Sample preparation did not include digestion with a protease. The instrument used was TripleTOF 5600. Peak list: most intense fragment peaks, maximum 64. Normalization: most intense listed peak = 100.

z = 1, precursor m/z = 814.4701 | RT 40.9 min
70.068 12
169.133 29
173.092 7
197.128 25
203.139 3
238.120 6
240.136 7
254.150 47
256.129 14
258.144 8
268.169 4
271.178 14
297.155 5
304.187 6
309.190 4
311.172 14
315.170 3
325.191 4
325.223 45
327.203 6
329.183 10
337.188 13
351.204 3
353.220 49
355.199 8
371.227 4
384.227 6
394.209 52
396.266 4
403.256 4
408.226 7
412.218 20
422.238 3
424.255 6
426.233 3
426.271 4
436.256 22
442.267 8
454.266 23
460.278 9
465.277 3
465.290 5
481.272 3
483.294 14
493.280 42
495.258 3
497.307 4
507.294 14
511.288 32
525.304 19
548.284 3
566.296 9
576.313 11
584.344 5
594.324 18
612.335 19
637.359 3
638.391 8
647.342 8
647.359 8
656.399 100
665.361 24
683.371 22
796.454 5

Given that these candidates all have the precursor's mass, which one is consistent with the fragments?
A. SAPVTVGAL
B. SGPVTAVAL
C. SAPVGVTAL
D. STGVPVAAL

C.

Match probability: 0.99
Explained peaks:
- y7, 656.399
- b5-H2O, 394.209
- internal PVGV, 353.220
- internal PVG, 254.150
- b6-H2O, 493.280
- b6, 511.288
- internal PV-CO, 169.133
- internal PV, 197.128
- b8-H2O, 665.361
- internal PVGVT, 454.266
- b8, 683.371
- b5, 412.218
- b7, 612.335
- internal PVGVTA, 525.304
- b7-H2O, 594.324
- b3, 256.129
- a6, 483.294
- b4-H2O, 337.188
- internal GVTA, 329.183
- y5, 460.278
- internal GVT, 258.144
- b4, 355.199
- y5-H2O, 442.267
- y7-H2O, 638.391
- internal GVT-H2O, 240.136
- internal TA, 173.092
- a4, 327.203
- a5, 384.227
- y3, 304.187
- parent-H2O, 796.454
- a7, 584.344
- y4, 403.256
- y2, 203.139